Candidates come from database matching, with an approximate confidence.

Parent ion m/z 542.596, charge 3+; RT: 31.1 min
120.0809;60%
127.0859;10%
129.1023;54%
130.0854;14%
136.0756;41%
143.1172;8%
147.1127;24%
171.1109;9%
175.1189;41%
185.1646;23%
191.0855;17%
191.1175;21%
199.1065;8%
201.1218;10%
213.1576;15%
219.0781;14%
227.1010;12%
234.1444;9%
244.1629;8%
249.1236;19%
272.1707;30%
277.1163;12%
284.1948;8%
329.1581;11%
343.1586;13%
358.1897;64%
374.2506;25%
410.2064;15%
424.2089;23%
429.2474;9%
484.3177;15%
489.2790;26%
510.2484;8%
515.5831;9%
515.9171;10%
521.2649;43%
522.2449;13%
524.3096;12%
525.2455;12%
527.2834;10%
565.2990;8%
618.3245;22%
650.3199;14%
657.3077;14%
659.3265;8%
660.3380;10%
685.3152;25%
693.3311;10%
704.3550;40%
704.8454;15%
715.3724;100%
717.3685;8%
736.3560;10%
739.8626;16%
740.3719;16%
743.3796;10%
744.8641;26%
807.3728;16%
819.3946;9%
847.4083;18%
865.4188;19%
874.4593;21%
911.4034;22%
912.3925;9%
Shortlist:
- M(+15.99)AFRYPEPEDKAR, 99%
Mods: oxidation on M1 | Calculated monoisotopic mass: 1624.7668 Da | Share of listed intensity explained: 50% | Bonds covered: 9 of 12 | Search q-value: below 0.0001 | Protein match: NAD-dependent malic enzyme, mitochondrial (Me2, Q99KE1) | Residues: 539-551 | Neutral mass: 1624.766 Da | Order not fixed by the main ion series: F3-R4, P6-E7, K11-A12
Explained peaks: immonium F at 120.08, immonium Y at 136.08, y1 at 175.12, a2 at 191.09, int PE-28 at 199.11, b2 at 219.08, int PE at 227.10, b5^2 at 343.16, y6^2 at 358.19, y3 at 374.25, y4 at 489.28, prec-64^3 at 521.26, b4 at 522.24, y5 at 618.32, b5 at 685.32, y11^2 at 704.36, y6 at 715.37, y12^2 at 739.86, b7-64 at 847.41, b7 at 911.40

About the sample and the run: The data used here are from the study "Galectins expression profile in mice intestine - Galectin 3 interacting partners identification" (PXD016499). The sample comes from Mus musculus. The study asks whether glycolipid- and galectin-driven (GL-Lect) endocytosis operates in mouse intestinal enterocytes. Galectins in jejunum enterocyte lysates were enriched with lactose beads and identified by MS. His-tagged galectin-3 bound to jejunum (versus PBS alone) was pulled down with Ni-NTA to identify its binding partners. Sample details: strain: C57BL/6; material: jejunum enterocytes. The proteins were cleaved with trypsin. Fragmentation technique: HCD.